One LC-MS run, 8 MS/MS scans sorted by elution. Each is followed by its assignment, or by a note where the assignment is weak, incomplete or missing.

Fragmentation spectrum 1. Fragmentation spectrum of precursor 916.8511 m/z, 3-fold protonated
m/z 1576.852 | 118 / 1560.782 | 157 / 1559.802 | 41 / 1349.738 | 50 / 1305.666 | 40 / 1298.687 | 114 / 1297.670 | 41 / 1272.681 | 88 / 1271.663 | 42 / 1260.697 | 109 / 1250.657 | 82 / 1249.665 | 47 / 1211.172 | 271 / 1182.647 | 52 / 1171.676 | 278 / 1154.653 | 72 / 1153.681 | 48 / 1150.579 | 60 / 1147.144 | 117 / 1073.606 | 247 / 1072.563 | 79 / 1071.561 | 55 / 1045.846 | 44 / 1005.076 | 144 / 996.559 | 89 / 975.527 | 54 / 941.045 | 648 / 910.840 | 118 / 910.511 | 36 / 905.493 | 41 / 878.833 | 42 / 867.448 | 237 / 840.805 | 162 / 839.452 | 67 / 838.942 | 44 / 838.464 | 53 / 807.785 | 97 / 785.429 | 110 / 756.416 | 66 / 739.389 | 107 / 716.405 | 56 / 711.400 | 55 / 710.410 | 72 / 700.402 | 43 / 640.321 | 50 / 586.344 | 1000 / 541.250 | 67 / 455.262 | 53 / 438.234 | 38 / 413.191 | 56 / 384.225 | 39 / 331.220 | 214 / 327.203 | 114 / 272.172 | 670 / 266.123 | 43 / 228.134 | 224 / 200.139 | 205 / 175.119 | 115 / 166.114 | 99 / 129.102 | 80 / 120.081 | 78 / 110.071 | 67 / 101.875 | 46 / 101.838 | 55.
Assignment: NLVGAFHQPSVVVIDPTTLVTLDRR at M+1, probability 99%
Modified residues: none | Bonds covered: 12 of 24 | Organism: Akkermansia muciniphila
Assignments: 175.119 = y1, 331.220 = y2, 166.114 = y2^2+, 1171.676 = y10, 586.344 = y10^2+, 700.402 = y12^2+, 941.045 = y17^2+, 1005.076 = y18^2+, 1073.606 = y19^2+, 1147.144 = y20^2+, 1182.647 = y21^2+, 1211.172 = y22^2+, 807.785 = y22^3+, 1260.697 = y23^2+, 840.805 = y23^3+, 228.134 = b2, 327.203 = b3, 384.225 = b4, 455.262 = b5, 739.389 = b7, 867.448 = b8, 1249.665 = b12, 1576.852 = b15, 1154.653 = y10-NH3, 996.559 = y18-NH3^2+, 438.234 = b5-NH3, 200.139 = a2, 839.452 = a8, 910.511 = precursor-H2O^3+, 910.840 = precursor-NH3^3+, 266.123 = int HQ, 413.191 = int FHQ, 110.071 = imm(H), 120.081 = imm(F), 1250.657 = b12 iso1

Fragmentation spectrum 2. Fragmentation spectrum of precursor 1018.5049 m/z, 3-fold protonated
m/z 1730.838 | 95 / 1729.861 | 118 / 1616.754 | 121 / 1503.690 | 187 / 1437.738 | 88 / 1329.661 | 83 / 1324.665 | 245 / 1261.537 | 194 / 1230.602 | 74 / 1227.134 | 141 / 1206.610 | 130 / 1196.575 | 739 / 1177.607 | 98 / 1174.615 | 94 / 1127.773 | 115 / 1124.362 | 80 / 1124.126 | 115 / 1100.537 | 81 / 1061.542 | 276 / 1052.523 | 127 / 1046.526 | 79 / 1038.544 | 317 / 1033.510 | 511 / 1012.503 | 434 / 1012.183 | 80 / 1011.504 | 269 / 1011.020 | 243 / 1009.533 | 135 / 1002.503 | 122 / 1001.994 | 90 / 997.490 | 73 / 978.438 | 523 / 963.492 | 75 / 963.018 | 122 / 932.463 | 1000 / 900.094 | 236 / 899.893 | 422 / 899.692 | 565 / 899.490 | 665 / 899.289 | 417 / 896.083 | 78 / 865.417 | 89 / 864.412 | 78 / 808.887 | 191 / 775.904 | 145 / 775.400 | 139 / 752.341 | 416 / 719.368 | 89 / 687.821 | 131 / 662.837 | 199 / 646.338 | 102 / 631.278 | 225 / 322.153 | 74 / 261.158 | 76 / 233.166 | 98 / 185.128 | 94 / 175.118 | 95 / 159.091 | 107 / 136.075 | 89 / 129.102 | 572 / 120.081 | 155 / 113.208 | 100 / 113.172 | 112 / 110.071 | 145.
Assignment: LFDMAREDPGELELLKYTPASALGSC[Propionamide]R, probability 35% / something else, probability 65%
Assignments: 175.118 = y1, 932.463 = y9, 1033.510 = y10, 1196.575 = y11, 1324.665 = y12, 662.837 = y12^2+, 1437.738 = y13, 719.368 = y13^2+, 1038.544 = y19^2+, 261.158 = b2, 978.438 = b8, 1261.537 = b11, 631.278 = b11^2+, 687.821 = b12^2+, 1503.690 = b13, 752.341 = b13^2+, 1616.754 = b14, 808.887 = b14^2+, 1729.861 = b15, 865.417 = b15^2+, 1011.020 = b17^2+, 1061.542 = b18^2+, 1001.994 = b17-H2O^2+, 1002.503 = b17-NH3^2+, 1052.523 = b18-H2O^2+, 233.166 = a2, 1012.503 = precursor-H2O^3+, 185.128 = int AL, 120.081 = imm(F), 136.075 = imm(Y)

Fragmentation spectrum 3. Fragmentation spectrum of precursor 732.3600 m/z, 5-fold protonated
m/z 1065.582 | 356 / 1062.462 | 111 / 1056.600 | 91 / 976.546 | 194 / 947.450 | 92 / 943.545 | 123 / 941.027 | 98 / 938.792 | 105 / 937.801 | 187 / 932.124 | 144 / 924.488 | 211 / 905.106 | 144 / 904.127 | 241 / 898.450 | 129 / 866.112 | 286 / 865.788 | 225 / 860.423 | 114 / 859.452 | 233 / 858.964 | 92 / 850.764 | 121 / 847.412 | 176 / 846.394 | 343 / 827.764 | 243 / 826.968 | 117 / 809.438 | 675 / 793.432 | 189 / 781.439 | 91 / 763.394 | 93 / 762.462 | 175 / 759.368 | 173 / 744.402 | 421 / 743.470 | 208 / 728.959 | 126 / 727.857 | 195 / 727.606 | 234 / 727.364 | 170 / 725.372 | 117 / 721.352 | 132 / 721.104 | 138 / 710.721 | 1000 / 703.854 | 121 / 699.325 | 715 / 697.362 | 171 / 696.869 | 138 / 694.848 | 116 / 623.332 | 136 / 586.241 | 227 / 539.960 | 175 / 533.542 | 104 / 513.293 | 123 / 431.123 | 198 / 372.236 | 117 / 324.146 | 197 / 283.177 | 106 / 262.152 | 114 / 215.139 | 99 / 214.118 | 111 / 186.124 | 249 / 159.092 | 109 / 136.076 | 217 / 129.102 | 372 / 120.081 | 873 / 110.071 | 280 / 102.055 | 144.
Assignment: HWFDIFTDN[Deamidated]CFTPGKMVPKFTGERPTTGLGTR, probability 60% / HWFDIFTDNCFTPGKMVPKFTGERPTTGLGTR at M+1, probability 30%
Deamidation and a 13C precursor both add about 1 Da.
Organism: Akkermansia muciniphila
Assignments (top candidate): 623.332 = y12^2+, 696.869 = y13^2+, 809.438 = y15^2+, 539.960 = y15^3+, 858.964 = y16^2+, 924.488 = y17^2+, 1065.582 = y20^2+, 710.721 = y20^3+, 744.402 = y21^3+, 793.432 = y22^3+, 827.764 = y23^3+, 866.112 = y24^3+, 324.146 = b2, 586.241 = b4, 699.325 = b5, 846.394 = b6, 947.450 = b7, 1062.462 = b8, 728.959 = precursor-NH3^5+, 186.124 = int GK, 283.177 = int PGK, 102.055 = imm(E), 110.071 = imm(H), 120.081 = imm(F), 159.092 = imm(W)

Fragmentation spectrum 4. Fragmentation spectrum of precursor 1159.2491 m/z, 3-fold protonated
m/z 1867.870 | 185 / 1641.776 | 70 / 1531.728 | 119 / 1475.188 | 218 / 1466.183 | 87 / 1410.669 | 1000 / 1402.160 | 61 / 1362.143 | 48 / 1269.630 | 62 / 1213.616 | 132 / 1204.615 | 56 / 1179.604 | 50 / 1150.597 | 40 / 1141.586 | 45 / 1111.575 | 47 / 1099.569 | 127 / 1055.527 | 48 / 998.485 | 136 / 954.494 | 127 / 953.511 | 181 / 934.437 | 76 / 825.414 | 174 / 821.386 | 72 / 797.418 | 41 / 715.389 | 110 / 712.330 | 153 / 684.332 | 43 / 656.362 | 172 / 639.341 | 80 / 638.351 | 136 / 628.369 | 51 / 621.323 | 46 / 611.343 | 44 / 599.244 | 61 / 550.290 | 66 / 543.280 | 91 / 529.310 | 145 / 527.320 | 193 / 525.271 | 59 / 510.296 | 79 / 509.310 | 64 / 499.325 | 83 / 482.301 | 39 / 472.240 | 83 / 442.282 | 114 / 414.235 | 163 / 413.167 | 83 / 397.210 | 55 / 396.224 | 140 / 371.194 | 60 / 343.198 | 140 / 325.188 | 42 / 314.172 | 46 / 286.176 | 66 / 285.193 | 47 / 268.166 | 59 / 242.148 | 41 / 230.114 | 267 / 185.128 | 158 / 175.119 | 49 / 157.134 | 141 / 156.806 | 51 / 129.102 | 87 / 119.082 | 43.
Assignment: ALTQLEPGEEWLLKPEPSEDNPC[Propionamide]LWSPGIR, probability 70% / something else, probability 30%
Assignments: 175.119 = y1, 442.282 = y4, 529.310 = y5, 715.389 = y6, 1099.569 = y9, 550.290 = y9^2+, 1213.616 = y10, 1641.776 = y14, 821.386 = y14^2+, 1867.870 = y16, 934.437 = y16^2+, 998.485 = y17^2+, 1111.575 = y19^2+, 1204.615 = y20^2+, 185.128 = b2, 286.176 = b3, 414.235 = b4, 527.320 = b5, 656.362 = b6, 268.166 = b3-H2O, 396.224 = b4-H2O, 397.210 = b4-NH3, 509.310 = b5-H2O, 510.296 = b5-NH3, 638.351 = b6-H2O, 639.341 = b6-NH3, 157.134 = a2, 499.325 = a5, 628.369 = a6, 230.114 = int TQ, 242.148 = int QL, 325.188 = int LTQ-H2O, 343.198 = int LTQ, 371.194 = int QLE, 413.167 = int EPGE, 472.240 = int TQLE, 599.244 = int PGEEW, 712.330 = int PGEEWL

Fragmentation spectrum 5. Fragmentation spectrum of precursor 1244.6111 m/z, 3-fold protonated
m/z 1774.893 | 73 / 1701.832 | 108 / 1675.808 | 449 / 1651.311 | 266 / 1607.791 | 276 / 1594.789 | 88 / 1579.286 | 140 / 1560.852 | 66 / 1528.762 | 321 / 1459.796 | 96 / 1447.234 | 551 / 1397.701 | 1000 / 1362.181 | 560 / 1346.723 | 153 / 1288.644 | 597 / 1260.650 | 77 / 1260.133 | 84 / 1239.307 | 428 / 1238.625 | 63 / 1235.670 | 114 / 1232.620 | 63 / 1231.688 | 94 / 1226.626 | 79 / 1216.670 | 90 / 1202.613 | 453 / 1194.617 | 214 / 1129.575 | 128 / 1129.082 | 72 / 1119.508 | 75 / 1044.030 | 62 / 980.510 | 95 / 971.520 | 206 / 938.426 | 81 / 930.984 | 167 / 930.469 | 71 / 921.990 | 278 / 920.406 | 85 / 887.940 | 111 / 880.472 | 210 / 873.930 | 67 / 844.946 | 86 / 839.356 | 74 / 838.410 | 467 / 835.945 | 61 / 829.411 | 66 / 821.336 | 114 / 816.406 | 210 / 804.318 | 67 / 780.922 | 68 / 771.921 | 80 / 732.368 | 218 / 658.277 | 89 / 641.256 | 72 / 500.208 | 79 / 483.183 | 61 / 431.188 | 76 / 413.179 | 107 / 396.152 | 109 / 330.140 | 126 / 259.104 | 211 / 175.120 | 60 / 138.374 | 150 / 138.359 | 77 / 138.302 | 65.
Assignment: SGNATSGTYVAFGDFGLQVLDRGWITNNQIEAC[Propionamide]R, probability 35% / something else, probability 65%
Assignments: 175.120 = y1, 1119.508 = y9, 1232.620 = y10, 816.406 = y13^2+, 873.930 = y14^2+, 930.469 = y15^2+, 1044.030 = y17^2+, 1129.082 = y19^2+, 1202.613 = y20^2+, 1260.133 = y21^2+, 1288.644 = y22^2+, 1362.181 = y23^2+, 1397.701 = y24^2+, 1447.234 = y25^2+, 1528.762 = y26^2+, 1579.286 = y27^2+, 1607.791 = y28^2+, 1651.311 = y29^2+, 1701.832 = y30^2+, 259.104 = b3, 330.140 = b4, 431.188 = b5, 839.356 = b9, 938.426 = b10, 413.179 = b5-H2O, 500.208 = b6-H2O, 658.277 = b8-H2O, 821.336 = b9-H2O, 920.406 = b10-H2O, 1129.575 = y19^2+ iso1

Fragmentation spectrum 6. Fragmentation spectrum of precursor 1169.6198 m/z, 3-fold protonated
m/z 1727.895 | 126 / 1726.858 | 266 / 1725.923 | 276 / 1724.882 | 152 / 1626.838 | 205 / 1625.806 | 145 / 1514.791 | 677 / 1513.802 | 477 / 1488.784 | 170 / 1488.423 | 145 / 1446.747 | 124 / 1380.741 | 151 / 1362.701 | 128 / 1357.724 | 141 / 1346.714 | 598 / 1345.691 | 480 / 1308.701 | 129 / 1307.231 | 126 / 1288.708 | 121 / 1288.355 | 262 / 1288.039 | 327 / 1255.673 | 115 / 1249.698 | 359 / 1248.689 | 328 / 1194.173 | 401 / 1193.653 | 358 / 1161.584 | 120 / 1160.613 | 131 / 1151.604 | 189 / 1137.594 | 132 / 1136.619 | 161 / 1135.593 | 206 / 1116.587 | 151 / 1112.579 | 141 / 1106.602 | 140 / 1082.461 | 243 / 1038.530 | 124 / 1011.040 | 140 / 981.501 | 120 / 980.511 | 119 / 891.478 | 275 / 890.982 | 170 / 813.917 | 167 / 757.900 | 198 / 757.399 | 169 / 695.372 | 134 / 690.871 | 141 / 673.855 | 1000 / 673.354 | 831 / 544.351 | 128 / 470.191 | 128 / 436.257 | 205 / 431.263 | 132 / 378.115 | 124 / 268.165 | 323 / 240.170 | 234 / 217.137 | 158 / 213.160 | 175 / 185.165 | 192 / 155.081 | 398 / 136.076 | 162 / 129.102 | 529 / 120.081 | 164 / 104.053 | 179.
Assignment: VLFALPEHDLLMMDVPGLPAPPIDLDSYVQAK at M+2, probability 90%
Modified residues: none | Bonds covered: 11 of 31 | Organism: Akkermansia muciniphila
Assignments: 695.372 = y6, 1038.530 = y9, 1151.604 = y10, 1345.691 = y12, 673.354 = y12^2+, 1513.802 = y14, 757.399 = y14^2+, 890.982 = y17^2+, 213.160 = b2, 431.263 = b4, 544.351 = b5, 1248.689 = b11, 1625.806 = b14, 1724.882 = b15, 129.102 = y1-H2O, 185.165 = a2, 268.165 = int PGL, 378.115 = int MMD, 436.257 = int PGLPA, 104.053 = imm(M), 120.081 = imm(F), 136.076 = imm(Y), 673.855 = y12^2+ iso1, 757.900 = y14^2+ iso1, 891.478 = y17^2+ iso1, 1249.698 = b11 iso1

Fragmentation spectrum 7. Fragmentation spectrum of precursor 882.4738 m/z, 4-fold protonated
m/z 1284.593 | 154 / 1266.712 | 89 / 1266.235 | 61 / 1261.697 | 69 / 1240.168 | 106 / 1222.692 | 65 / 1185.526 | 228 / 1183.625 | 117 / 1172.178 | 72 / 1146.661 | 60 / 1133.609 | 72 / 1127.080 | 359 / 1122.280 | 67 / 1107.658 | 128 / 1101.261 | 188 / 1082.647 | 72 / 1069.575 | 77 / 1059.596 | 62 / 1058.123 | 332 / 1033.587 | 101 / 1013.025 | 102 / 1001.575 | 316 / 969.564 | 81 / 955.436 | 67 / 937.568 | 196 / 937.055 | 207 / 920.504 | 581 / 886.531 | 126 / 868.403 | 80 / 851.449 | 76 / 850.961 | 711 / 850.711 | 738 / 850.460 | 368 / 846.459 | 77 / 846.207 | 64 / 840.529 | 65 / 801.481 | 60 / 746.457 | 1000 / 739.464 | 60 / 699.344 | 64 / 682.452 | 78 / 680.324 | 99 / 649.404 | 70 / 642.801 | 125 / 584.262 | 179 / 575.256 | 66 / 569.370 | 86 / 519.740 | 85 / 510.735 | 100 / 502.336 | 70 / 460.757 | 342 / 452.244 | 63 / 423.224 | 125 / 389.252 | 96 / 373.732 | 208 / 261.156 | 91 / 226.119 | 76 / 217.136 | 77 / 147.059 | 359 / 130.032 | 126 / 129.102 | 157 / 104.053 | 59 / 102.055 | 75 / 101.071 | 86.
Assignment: GAPPLDEQSTSTEVLETGIKVIDLIC[Propionamide]PFLKGGK, probability 90%
Modified residues: propionamide on C26 | Bonds covered: 20 of 32 | Organism: Akkermansia muciniphila
Assignments: 261.156 = y3, 389.252 = y4, 502.336 = y5, 649.404 = y6, 217.136 = y6^3+, 746.457 = y7, 373.732 = y7^2+, 920.504 = y8, 460.757 = y8^2+, 1033.587 = y9, 1146.661 = y10, 1261.697 = y11, 801.481 = y14^2+, 886.531 = y16^2+, 937.055 = y17^2+, 1001.575 = y18^2+, 1058.123 = y19^2+, 1107.658 = y20^2+, 1172.178 = y21^2+, 1222.692 = y22^2+, 1101.261 = y30^3+, 850.460 = y31^4+, 226.119 = b3, 680.324 = b7, 1133.609 = b22^2+, 129.102 = y1-H2O, 452.244 = y8-NH3^2+, 101.071 = a2, 423.224 = int PPLD, 102.055 = imm(E), 850.711 = y31^4+ iso1, 850.961 = y31^4+ iso2

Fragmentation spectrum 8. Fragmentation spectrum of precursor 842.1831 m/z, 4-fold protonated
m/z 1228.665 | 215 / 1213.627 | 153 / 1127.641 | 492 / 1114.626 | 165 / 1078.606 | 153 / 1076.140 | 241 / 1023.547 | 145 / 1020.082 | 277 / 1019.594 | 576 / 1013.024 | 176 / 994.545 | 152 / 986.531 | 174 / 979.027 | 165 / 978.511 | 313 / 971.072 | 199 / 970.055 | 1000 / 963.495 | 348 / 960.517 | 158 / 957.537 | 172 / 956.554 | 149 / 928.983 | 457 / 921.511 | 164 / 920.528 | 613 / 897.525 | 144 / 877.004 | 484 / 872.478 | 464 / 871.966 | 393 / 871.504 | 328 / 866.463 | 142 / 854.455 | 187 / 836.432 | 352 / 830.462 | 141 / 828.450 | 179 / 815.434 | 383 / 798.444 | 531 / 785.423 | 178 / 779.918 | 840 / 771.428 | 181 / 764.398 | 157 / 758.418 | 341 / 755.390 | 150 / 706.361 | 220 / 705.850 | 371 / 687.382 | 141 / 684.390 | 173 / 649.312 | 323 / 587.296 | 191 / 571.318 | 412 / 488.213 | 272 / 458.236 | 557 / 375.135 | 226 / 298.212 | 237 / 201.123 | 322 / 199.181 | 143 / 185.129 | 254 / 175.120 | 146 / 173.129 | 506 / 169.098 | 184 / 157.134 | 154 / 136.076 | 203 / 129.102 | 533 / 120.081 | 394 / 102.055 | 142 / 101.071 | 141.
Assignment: no confident match

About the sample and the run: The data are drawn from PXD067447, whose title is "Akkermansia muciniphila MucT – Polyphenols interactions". Organism: Akkermansia muciniphila ATCC BAA-835. Sample details: strain: MucT (ATCC BAA-835); material: cells; medium: basal medium; treatment: vehicle control; time: 12 h. The proteins underwent trypsin digestion. MS2 spectra: HCD, acquired on Orbitrap Exploris 480.